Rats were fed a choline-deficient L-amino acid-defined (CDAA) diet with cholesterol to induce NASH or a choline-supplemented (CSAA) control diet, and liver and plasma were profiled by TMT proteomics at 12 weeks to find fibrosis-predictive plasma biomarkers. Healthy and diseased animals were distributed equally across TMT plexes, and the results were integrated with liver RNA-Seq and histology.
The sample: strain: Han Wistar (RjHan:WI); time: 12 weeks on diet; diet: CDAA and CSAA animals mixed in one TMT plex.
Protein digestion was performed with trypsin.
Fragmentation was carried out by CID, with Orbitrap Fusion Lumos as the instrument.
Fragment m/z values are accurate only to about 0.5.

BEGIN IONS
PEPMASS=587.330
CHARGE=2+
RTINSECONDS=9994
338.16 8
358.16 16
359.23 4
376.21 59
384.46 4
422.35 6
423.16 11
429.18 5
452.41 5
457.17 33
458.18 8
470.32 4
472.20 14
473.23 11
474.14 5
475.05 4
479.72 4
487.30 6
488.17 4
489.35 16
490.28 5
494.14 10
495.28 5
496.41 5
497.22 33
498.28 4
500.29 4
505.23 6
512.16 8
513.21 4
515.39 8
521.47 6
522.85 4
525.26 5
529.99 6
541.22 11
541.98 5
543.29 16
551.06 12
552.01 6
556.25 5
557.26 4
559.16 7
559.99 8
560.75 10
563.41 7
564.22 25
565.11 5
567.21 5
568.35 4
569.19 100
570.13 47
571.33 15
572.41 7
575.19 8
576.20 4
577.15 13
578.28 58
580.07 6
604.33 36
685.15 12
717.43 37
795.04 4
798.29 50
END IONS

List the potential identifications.
* [+229.1629]-QVLDLEDL - probable

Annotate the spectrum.
y3 = 376.21, parent-H2O++ = 578.28, b5 = 798.29, y6 = 717.43, y5 = 604.33, b2 = 457.17, y4 = 489.35, b1 = 358.16, b2 13C = 458.18, y4 13C = 490.28, a2 = 429.18, b1 13C = 359.23

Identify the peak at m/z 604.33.
The peak at m/z 604.33 comes from y5, that is, the last 5 residues (DLEDL), charge 1+.

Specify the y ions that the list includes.
y3, y4, y5 and y6.

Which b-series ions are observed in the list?
b1, b2 and b5.